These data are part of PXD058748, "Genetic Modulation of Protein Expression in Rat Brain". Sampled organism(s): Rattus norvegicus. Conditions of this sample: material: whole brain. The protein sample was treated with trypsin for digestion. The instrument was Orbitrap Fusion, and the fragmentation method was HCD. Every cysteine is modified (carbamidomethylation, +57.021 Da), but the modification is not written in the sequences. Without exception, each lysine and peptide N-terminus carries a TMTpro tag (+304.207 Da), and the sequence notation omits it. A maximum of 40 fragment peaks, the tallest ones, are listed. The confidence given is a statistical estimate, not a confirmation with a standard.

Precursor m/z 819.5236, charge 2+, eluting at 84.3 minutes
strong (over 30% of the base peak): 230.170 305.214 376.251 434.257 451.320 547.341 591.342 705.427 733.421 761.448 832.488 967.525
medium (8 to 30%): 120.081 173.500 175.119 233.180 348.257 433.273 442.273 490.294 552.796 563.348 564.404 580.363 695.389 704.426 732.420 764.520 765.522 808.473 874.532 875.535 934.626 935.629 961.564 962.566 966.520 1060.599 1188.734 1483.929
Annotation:
m/z 451.320: y1 +K
m/z 564.404: y2 +I
m/z 764.520: y4 +SL
m/z 934.626: y6 +GI
m/z 376.251: b1 +A
m/z 490.294: b2 +N
m/z 591.342: b3 +T
m/z 704.426: b4 +I
m/z 761.448: b5 +G
m/z 874.532: b6 +I
m/z 961.564: b7 +S
m/z 348.257: a1
m/z 563.348: a3
m/z 305.214: whole tag
m/z 875.535: b6 13C
Proposed sequence: ANTIGISLIK
Confidence: firm, 99%
Precursor mass error: -2.8 ppm
Backbone bonds with an ion: 9 of 9
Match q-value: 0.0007
Precursor neutral mass: 1637.033 Da
Order not shown by the fragments: none
Likely interfering peptide: ELWVIDEK (2+), giving b2 547.341, y2 580.363, y3 695.389, b3 733.421, y4 808.473, b4 832.488, b6 1060.599